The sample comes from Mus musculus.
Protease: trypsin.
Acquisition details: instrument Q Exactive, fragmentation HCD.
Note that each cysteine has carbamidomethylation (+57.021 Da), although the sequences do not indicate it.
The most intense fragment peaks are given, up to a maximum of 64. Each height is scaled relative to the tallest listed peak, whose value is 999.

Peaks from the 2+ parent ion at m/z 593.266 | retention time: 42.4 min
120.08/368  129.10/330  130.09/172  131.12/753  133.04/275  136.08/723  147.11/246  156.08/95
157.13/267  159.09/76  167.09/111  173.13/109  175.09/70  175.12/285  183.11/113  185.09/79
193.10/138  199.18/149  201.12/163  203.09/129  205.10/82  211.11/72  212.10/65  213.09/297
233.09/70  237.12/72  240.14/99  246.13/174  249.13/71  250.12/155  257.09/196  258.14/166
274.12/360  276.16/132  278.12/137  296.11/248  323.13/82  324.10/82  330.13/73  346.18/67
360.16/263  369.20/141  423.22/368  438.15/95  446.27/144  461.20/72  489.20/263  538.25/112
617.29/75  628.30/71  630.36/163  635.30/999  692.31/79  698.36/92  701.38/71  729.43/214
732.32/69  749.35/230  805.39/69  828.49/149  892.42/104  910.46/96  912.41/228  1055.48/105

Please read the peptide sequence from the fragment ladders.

The precursor is at m/z 593.266, its charge is 2+, and its neutral mass is 1184.517 Da.

y series read C-terminus first; origin at water plus a proton (19.018):
y1 147.11: +128.09 = K
y2 276.16: +129.05 = E
y3 423.22: +147.06 = F
y4 538.25: +115.03 = D
y5 635.30: +97.05 = P
y6 749.35: +114.05 = N
y7 912.41: +163.06 = Y
Taking the last y ion from MH+ leaves 273.11 = possibly C(+57.02) + L/I, or S + W (order not shown)

Combined: [273.11 Da]YNPDFEK. These steps give only the mass of each gap.

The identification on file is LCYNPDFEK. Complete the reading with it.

273.11 Da is LC(cam), whose residues add up to 273.115.
The peptide's calculated mass is 1184.517 Da.

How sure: 99%
Ion assignments:
immonium F 120.08
y1-H2O 129.10
y1-NH3 130.09
immonium C(cam) 133.04
immonium Y 136.08
y1 147.11
a2 246.13
y2-H2O 258.14
b2 274.12
y2 276.16
PDF internal 360.16
y3 423.22
CYN internal 438.15
PDFE internal 489.20
y4 538.25
y5-H2O 617.29
y5 635.30
y6-NH3 732.32
y6 749.35
y7 912.41